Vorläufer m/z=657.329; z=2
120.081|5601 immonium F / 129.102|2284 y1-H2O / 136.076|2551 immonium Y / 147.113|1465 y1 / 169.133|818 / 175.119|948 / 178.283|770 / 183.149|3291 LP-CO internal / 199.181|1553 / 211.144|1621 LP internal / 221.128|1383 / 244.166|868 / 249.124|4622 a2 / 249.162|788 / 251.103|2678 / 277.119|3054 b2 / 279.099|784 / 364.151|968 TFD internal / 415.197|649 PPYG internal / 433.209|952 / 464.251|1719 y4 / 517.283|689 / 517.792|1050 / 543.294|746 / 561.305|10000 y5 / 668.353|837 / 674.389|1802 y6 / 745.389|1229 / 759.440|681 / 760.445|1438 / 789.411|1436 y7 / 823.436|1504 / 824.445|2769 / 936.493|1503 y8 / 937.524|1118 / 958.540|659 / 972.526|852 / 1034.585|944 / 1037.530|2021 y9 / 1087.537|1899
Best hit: FETFDLPPYGK
Assignment confidence: 0.99
Modifications: none | Chemical formula: C64H88N12O18 | Bond coverage: 7 of 10 | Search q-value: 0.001 | Observed mass: 1312.643 Da | Residues whose order the peaks leave open: F1-E2, P8-G10

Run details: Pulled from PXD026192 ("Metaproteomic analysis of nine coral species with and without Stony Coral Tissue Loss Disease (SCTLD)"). Recorded for this sample: organism: Diploria labyrinthiformis; material: coral nubbin (tissue with skeleton). Peptides were generated by digestion with trypsin. The instrument was Orbitrap Fusion Lumos.